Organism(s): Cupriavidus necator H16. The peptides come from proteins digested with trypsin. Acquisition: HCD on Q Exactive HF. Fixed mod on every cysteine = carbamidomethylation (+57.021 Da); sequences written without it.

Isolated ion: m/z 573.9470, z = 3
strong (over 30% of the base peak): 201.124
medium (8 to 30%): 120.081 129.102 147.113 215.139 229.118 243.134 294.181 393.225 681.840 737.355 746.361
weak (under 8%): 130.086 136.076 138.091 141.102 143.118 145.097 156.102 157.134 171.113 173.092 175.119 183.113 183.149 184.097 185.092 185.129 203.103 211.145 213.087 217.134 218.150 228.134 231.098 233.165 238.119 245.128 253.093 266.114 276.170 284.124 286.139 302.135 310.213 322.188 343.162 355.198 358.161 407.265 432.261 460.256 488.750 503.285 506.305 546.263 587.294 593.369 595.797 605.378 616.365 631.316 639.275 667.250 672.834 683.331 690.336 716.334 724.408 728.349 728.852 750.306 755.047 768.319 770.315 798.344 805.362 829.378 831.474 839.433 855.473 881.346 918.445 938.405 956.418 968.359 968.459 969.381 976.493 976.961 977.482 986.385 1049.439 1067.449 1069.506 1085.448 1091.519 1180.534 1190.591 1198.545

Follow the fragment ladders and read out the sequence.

The precursor m/z of 573.9470 at charge 3+ translates to a neutral mass of 1718.819 Da.

y ions in order from the C-terminus, measured from water plus a proton (19.018):
y1 147.113: +128.095 = K
y2 294.181: +147.068 = F
y3 407.265: +113.084 = L/I
y5 593.369: +186.104 = tentatively S + V, order unknown
y6 724.408: +131.039 = M
y7 839.433: +115.025 = D
y8 976.493: +137.060 = H
y9 1091.519: +115.026 = D
y10 1190.591: +99.072 = V
Step from the final y ion to the whole peptide (MH+): 529.24 = a stretch that the mass alone does not identify

The b series goes from the N-terminus, and its starting value is a proton (1.007):
b2 229.118: +228.111 = tentatively D + L/I, or E + V, or M + P, order unknown
b3 358.161: +129.043 = E

The complement of y 1190.591 lies 172.08 from b 358.161: tentatively A + T, order unknown

The steps fix {228.111}E{172.08}VDHDM{186.104}LFK, where a mass stands for residues that they leave open. Each L may be isoleucine.

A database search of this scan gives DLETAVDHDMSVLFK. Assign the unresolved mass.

The gap of 228.111 is DL, calculated 228.111.
The gap of 172.08 is TA, calculated 172.085.
The gap of 186.104 is SV, calculated 186.100.
The peptide's calculated mass is 1718.819 Da.

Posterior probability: 99%
Ion assignments:
147.11 y1
294.18 y2
407.27 y3
593.37 y5
724.41 y6
839.43 y7
976.49 y8
488.75 y8 2+
1091.52 y9
546.26 y9 2+
1190.59 y10
595.80 y10 2+
631.32 y11 2+
681.84 y12 2+
746.36 y13 2+
229.12 b2
358.16 b3
129.10 y1-H2O
130.09 y1-NH3
276.17 y2-H2O
672.83 y12-H2O 2+
737.36 y13-H2O 2+
201.12 a2
143.12 AV-CO internal
145.10 TA-CO internal
171.11 AV internal
173.09 TA internal
203.10 ET-CO internal
213.09 ET-H2O internal
215.14 LE-CO internal
231.10 ET internal
243.13 LE internal
253.09 DH internal
284.12 ETA-H2O internal
286.14 AVD internal
302.14 ETA internal
120.08 imm. F